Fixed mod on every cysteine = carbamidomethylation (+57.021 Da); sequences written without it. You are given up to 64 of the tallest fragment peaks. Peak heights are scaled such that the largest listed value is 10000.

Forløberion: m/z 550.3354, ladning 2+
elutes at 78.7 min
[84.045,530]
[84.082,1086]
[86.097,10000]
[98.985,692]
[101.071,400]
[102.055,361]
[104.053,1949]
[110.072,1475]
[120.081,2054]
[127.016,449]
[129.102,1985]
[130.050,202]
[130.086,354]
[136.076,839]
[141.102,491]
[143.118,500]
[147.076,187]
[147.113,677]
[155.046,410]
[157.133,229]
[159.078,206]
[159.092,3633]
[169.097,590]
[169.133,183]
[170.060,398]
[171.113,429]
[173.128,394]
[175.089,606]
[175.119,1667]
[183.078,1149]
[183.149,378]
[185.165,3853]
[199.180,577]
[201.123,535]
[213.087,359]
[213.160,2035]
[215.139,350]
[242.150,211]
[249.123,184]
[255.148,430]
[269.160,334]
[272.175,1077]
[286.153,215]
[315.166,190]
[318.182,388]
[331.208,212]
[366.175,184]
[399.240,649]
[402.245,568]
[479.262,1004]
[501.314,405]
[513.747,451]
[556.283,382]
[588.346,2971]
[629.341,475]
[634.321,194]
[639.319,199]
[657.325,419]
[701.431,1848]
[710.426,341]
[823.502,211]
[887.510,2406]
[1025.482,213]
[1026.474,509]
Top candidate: LVWLSVAGVR
Certainty: secure, 99%
PTMs: none | Monoisotopic mass: 1098.6550 Da | Precursor mass error: +1.2 ppm | Share of listed intensity explained: 55% | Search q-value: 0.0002 | Protein match: Leucine-rich repeat domain protein (MXAN_4062, Q1D533) | Protein positions: 548-557 | Protein's organism: Myxococcus xanthus | Neutral mass: 1098.656 Da
Annotated peaks: 86.097 imm. L/I | 143.118 internal VA-CO | 159.092 imm. W | 171.113 internal VA | 173.128 internal LS-CO | 175.119 y1+ | 185.165 a2+ | 201.123 internal LS | 213.160 b2+ | 286.153 internal VW | 315.166 internal SVAG | 331.208 y3+ | 399.240 b3+ | 402.245 y4+ | 501.314 y5+ | 588.346 y6+ | 701.431 y7+ | 887.510 y8+

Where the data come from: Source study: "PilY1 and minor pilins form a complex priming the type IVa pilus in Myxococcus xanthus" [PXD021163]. The sample analysed here came from Myxococcus xanthus DK 1622. Enzyme: trypsin. Data were collected on Q Exactive.